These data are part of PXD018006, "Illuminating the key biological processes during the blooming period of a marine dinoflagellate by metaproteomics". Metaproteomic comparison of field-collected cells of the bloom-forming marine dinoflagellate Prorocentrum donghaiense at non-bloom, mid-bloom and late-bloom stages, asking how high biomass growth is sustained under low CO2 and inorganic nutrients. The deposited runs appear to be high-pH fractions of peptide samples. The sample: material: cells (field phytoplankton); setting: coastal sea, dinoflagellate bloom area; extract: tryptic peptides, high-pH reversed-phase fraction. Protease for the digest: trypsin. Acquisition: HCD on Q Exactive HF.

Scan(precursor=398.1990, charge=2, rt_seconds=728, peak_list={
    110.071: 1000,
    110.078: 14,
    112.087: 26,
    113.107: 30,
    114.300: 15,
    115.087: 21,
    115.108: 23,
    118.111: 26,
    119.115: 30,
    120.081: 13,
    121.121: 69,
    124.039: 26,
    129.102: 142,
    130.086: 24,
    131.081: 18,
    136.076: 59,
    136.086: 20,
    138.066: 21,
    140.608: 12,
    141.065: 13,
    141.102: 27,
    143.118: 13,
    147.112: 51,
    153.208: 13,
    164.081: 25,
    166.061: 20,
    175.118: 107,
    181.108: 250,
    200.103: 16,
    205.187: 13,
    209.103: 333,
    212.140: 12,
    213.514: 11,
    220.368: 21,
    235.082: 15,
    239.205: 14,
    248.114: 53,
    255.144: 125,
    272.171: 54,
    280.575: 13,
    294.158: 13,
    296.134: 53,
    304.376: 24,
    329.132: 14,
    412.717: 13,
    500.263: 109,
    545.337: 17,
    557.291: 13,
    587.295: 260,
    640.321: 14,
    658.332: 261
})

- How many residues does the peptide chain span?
  7 residues long.

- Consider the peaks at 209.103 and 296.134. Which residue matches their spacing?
  With a residue mass of 87.032, serine (S) matches the gap of 87.031.

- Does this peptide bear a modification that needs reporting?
  No.

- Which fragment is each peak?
    175.118 y1 +R
  272.171 y2 +P
  500.263 y4 +PM
  587.295 y5 +S
  658.332 y6 +A
  209.103 b2 +HA
  296.134 b3 +S
  255.144 y2-NH3
  640.321 y6-H2O
  181.108 a2
  110.071 immonium H
  112.087 immonium R-NH3

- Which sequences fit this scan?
  HASPMPR 0.98

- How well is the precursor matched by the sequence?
  Taking 398.2001 as the calculated m/z, the error equals -2.9 ppm.

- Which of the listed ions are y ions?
  y1, y2, y4, y5 and y6.